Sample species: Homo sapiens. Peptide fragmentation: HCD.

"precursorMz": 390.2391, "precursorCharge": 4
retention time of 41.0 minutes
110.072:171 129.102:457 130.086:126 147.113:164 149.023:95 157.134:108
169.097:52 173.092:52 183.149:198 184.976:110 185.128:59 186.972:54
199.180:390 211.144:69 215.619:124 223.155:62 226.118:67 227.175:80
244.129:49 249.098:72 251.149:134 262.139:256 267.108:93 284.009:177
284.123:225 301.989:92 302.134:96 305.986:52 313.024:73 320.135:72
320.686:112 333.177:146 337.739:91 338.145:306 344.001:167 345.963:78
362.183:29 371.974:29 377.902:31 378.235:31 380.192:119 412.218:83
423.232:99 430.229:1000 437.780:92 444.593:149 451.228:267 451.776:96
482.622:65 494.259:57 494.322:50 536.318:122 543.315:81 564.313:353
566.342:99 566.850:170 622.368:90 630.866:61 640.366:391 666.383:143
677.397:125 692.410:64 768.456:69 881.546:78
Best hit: LLAEHLLKPLPADK, high, 99%
Mods: none; Chemical formula: C73H124N18O19; Monoisotopic mass: 1556.9290 Da; Explained intensity: 78%; From protein: Glycolipid transfer protein (GLTP, Q9NZD2); Residues: 3-16; Taxon: Homo sapiens; Precursor neutral mass: 1556.927 Da
Peak annotations:
- 110.072: imm H
- 129.102: y(1)-H2O
- 130.086: y(1)-NH3
- 147.113: y(1)
- 157.134: int LA-CO
- 169.097: int PA
- 183.149: int PL-CO
- 185.128: int LA
- 199.180: a(2)
- 211.144: int PL
- 215.619: y(4)^2
- 223.155: int HL-CO
- 227.175: b(2)
- 244.129: y(2)-H2O
- 249.098: int EH-H2O
- 251.149: int HL
- 262.139: y(2)
- 267.108: int EH
- 284.123: int PAD
- 320.135: int AEH-H2O
- 320.686: y(6)^2
- 333.177: y(3)
- 338.145: int AEH
- 362.183: int EHL-H2O
- 377.902: y(10)^3
- 378.235: y(10)^3 13C
- 380.192: int EHL
- 412.218: y(4)-H2O
- 430.229: y(4)
- 444.593: y(12)^3
- 451.228: int LAEH
- 494.259: int PLPAD
- 536.318: a(5)
- 543.315: y(5)
- 564.313: b(5)
- 566.342: y(10)^2
- 630.866: y(11)^2
- 640.366: y(6)
- 666.383: y(12)^2
- 677.397: b(6)
- 768.456: y(7)
- 881.546: y(8)